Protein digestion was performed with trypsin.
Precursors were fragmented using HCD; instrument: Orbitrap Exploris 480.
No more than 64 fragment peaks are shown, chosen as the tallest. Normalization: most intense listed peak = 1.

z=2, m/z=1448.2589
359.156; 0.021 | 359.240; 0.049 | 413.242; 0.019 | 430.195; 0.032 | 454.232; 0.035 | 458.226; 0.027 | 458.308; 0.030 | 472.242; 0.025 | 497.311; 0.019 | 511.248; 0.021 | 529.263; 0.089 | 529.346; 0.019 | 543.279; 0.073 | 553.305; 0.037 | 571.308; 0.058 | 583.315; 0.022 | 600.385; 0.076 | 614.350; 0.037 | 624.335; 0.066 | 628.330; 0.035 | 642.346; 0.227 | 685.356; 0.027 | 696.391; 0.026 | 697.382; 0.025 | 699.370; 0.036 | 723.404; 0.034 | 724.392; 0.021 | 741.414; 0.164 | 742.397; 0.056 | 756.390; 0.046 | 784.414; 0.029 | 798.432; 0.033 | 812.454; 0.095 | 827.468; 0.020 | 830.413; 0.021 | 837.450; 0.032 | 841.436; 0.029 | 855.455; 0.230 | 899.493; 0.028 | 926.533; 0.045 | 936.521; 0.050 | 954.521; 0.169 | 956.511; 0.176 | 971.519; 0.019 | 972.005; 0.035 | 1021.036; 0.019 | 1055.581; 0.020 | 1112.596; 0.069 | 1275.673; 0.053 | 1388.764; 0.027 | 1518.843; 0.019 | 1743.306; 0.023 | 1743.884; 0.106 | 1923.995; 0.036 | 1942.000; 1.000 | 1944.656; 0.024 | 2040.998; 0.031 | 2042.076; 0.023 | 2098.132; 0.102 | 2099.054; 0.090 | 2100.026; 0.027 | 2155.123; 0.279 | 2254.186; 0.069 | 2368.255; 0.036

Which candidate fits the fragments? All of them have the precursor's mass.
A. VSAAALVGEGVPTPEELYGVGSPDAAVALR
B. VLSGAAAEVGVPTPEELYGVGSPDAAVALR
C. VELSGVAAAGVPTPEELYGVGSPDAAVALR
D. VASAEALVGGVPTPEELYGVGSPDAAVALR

Chosen: D (VASAEALVGGVPTPEELYGVGSPDAAVALR). How many b and y ions does each candidate match? 17 for A, 18 for B, 17 for C and 23 for D.

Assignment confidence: high
Fragment annotation:
| m/z | ion |
|---|---|
| 359.156 | internal-ASAE |
| 359.240 | y(3)+ |
| 413.242 | internal-EALV |
| 454.232 | internal-PDAAV |
| 458.226 | b(5)+ |
| 458.308 | y(4)+ |
| 511.248 | b(6)-H2O+ |
| 529.263 | b(6)+ |
| 529.346 | y(5)+ |
| 600.385 | y(6)+ |
| 614.350 | a(7)+ |
| 624.335 | b(7)-H2O+ |
| 642.346 | b(7)+ |
| 723.404 | b(8)-H2O+ |
| 741.414 | b(8)+ |
| 798.432 | b(9)+ |
| 812.454 | y(8)+ |
| 837.450 | b(10)-H2O+ |
| 855.455 | b(10)+ |
| 899.493 | y(9)+ |
| 926.533 | a(11)+ |
| 936.521 | b(11)-H2O+ |
| 954.521 | b(11)+ |
| 956.511 | y(10)+ |
| 1021.036 | y(20)++ |
| 1055.581 | y(11)+ |
| 1112.596 | y(12)+ |
| 1275.673 | y(13)+ |
| 1388.764 | y(14)+ |
| 1743.884 | y(17)+ |
| 1923.995 | y(19)-H2O+ |
| 1942.000 | y(19)+ |
| 2155.123 | y(22)+ |
| 2254.186 | y(23)+ |